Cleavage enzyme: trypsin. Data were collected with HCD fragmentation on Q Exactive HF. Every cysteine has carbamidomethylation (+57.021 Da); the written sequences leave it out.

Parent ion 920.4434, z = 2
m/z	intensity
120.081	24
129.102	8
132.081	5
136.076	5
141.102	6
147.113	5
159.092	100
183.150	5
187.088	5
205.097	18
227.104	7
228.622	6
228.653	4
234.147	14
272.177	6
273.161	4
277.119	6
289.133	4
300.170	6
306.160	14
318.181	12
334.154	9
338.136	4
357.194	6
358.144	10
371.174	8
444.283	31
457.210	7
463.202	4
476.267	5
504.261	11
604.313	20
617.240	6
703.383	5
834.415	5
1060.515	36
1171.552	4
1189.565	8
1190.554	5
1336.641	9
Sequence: FGLWFEPEMVCPISK
Probability: 0.99
Mods: only the fixed ones | Elemental formula: C87H126N18O22S2 | Calculated monoisotopic mass: 1838.8736 Da | Error: -0.7 ppm | Explained intensity: 88% | Order not fixed by the main ion series: F1-G2, P7-E8, P12-I13
Ion assignments: 147.113 is y1, 234.147 is y2, 444.283 is y4, 604.313 is y5, 703.383 is y6, 834.415 is y7, 1060.515 is y9, 1189.565 is y10, 1336.641 is y11, 205.097 is b2, 318.181 is b3, 504.261 is b4, 129.102 is y1-18, 1171.552 is y10-18, 187.088 is b2-18, 300.170 is b3-18, 476.267 is a4, 227.104 is EP internal, 277.119 is FE internal, 306.160 is WF-28 internal, 334.154 is WF internal, 357.194 is GLW internal, 358.144 is PEM internal, 371.174 is CPI internal, 457.210 is PEMV internal, 463.202 is WFE internal, 617.240 is PEMVC internal, 120.081 is imm(F), 159.092 is imm(W)